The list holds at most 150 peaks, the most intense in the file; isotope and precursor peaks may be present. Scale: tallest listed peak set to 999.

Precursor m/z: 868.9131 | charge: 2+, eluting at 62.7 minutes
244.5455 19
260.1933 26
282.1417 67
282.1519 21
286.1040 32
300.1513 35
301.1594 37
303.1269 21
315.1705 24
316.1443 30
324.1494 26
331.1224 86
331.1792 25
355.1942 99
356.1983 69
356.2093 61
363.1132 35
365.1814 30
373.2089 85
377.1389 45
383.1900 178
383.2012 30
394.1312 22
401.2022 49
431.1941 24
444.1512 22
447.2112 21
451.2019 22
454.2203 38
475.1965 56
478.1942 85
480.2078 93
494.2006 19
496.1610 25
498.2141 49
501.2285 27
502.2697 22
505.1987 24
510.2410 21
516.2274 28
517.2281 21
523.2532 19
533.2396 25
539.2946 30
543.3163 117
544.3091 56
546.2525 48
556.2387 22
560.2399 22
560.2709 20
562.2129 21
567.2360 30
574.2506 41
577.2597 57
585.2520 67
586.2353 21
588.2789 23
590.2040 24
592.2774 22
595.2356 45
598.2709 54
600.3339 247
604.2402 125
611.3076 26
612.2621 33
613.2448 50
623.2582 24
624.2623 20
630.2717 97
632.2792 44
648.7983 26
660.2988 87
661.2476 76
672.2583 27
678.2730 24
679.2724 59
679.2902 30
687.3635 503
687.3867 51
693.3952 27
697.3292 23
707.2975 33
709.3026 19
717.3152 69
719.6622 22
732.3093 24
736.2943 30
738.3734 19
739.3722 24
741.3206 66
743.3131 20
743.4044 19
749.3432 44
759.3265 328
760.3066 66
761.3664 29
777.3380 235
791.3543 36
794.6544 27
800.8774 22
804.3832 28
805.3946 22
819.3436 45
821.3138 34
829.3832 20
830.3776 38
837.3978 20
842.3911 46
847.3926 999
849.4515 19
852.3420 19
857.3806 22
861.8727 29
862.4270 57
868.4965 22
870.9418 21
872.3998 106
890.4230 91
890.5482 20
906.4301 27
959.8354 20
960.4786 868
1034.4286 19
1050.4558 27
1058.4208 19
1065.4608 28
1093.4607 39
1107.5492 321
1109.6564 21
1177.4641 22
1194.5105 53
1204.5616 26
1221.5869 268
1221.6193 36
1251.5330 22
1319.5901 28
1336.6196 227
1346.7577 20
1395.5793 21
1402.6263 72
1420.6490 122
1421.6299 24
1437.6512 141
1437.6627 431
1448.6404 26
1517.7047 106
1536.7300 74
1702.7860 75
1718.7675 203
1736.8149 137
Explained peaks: 373.2089 = y3 +EPK, 543.3163 = y5 +GI, 600.3339 = y6 +G, 687.3635 = y7 +S, 847.3926 = y8 +C[Carbamidomethyl], 960.4786 = y9 +L, 1107.5492 = y10 +F, 1221.5869 = y11 +N, 611.3076 = y11++, 1336.6196 = y12 +D, 1437.6627 = y13 +T, 1536.7300 = y14 +V, 804.3832 = y15++ +A, 300.1513 = b3 +EAV, 401.2022 = b4 +T, 516.2274 = b5 +D, 630.2717 = b6 +N, 777.3380 = b7 +F, 890.4230 = b8 +L, 1050.4558 = b9 +C[Carbamidomethyl], 1194.5105 = b11 +SG, 1251.5330 = b12 +G, 355.1942 = y3-H2O, 829.3832 = y8-H2O, 830.3776 = y8-NH3, 1204.5616 = y11-NH3, 1319.5901 = y12-NH3, 660.2988 = y12-NH3++, 1420.6490 = y13-NH3, 282.1417 = b3-H2O, 383.1900 = b4-H2O, 498.2141 = b5-H2O, 612.2621 = b6-H2O, 613.2448 = b6-NH3, 759.3265 = b7-H2O, 760.3066 = b7-NH3, 872.3998 = b8-H2O, 1177.4641 = b11-NH3, 749.3432 = a7, 862.4270 = a8, 1736.8149 = parent, 331.1224 = internal TDN, 478.1942 = internal TDNF
Assignment: EAVTDNFLC[Carbamidomethyl]SGGIEPK (prob. 99%)
PTMs: carbamidomethylation on C9
Elemental formula: C74H117N19O27S
Monoisotopic mass: 1735.8087 Da
Intensity explained: 63%
Bonds covered: 13 of 15
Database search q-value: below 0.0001
Measured neutral mass: 1735.812 Da
Order taken from the database: E14-K16

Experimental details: The digestion used trypsin. Recorded on timsTOF Pro.